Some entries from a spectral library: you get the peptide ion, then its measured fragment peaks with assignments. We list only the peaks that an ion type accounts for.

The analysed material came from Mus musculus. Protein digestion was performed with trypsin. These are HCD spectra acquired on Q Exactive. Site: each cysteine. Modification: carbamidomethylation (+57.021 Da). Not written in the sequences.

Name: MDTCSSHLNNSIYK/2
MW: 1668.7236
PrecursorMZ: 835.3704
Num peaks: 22
129.102 441 y1-H2O
130.087 368 y1-NH3
136.076 241 imm Y
147.113 530 y1
247.074 134 b2
310.176 999 y2
348.125 147 b3
653.294 132 y11-NH3 2+
661.807 198 y11 2+
712.334 418 y12 2+
738.373 161 y6
769.845 120 y13 2+
826.366 131 parent-H2O 2+
826.852 134 parent-NH3 2+
851.461 216 y7
932.362 183 b8
988.523 171 y8
1075.533 146 y9
1162.584 226 y10
1229.484 198 b11-H2O
1247.495 232 b11
1342.558 209 b12-H2O
Conf.: 99%

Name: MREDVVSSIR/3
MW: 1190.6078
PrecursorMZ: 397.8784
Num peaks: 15
84.045 40 imm E-H2O
86.097 445 imm L/I
104.054 73 imm M
158.093 61 y1-NH3
175.119 326 y1
266.614 55 b4 2+
271.124 45 b2-NH3
271.177 65 y2-NH3
288.204 80 y2
375.236 157 y3
462.268 999 y4
532.220 990 b4
561.337 159 y5
603.298 46 a5
631.287 528 b5
Conf.: 99%

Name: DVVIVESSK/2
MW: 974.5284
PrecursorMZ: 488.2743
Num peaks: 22
72.082 627 imm V
84.045 197 imm E-H2O
84.081 225 imm K-NH3
86.097 999 imm L/I
88.040 126 a1
102.056 128 imm E
129.103 325 y1-H2O
130.087 137 y1-NH3
147.113 200 y1
175.072 89 int. SS
185.165 140 int. VI-CO
187.108 841 a2
189.087 853 int. ES-CO
213.160 134 int. VI
215.103 472 b2
217.082 512 int. ES
314.170 122 b3
321.178 107 y3
450.220 111 y4
549.289 288 y5
662.373 254 y6
761.442 263 y7
Conf.: 99%